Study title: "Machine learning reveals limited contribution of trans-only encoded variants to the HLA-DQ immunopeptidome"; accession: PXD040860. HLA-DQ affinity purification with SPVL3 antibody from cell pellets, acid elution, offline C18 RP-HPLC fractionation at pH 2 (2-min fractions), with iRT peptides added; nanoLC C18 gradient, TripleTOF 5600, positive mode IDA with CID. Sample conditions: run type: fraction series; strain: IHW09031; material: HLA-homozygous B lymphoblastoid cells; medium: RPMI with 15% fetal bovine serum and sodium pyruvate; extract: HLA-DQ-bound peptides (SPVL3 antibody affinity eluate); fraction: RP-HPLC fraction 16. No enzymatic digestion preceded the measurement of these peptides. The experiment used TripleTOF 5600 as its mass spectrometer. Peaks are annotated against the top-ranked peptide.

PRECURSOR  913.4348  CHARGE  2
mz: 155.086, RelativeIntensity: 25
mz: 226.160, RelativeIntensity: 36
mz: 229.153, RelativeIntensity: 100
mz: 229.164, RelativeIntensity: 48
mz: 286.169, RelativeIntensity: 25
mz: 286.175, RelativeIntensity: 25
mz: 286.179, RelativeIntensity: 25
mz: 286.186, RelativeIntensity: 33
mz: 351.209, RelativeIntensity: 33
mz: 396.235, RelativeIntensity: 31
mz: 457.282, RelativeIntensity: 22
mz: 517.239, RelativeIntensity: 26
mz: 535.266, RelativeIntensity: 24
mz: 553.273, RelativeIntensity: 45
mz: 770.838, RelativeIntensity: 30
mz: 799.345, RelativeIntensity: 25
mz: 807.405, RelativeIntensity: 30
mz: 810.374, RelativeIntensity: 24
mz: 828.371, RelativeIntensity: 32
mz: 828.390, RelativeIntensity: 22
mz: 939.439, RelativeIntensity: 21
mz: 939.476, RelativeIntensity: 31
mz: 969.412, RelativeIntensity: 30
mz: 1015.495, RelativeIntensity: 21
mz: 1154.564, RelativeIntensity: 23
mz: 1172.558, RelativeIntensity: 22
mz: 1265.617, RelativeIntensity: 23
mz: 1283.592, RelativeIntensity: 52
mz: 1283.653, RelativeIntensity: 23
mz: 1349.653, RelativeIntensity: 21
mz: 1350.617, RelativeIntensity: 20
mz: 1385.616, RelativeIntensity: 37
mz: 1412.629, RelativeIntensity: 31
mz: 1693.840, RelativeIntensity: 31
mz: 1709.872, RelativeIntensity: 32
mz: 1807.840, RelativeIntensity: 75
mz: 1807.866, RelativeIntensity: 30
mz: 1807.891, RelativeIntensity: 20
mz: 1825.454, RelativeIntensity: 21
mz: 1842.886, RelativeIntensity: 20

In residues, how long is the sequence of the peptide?
18 residues long.

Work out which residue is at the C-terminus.
The residue is leucine or isoleucine (L/I).

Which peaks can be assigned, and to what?
229.153 = y2+, 286.175 = y3+, 1015.495 = y10+, 807.405 = y16++, 553.273 = b5+, 939.439 = b9+, 1154.564 = b12+, 1283.592 = b13+, 1412.629 = b14+, 770.838 = b15++, 799.345 = b16++, 535.266 = b5-H2O+, 1265.617 = b13-H2O+

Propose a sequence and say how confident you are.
{"[Gln->pyro-Glu]-QTPKDGSNKSGAEEQGPI": "secure"}

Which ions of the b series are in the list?
b5, b9, b12, b13, b14, b15 and b16.

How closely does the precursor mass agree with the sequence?
Compared with the calculated m/z (913.4318), the error amounts to +3.3 ppm.

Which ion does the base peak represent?
m/z 229.153 is due to y2+, that is, the last 2 residues (PI), charge 1+.

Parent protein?
Trans-Golgi network integral membrane protein 2 (TGOLN2, O43493), residues 215 to 232.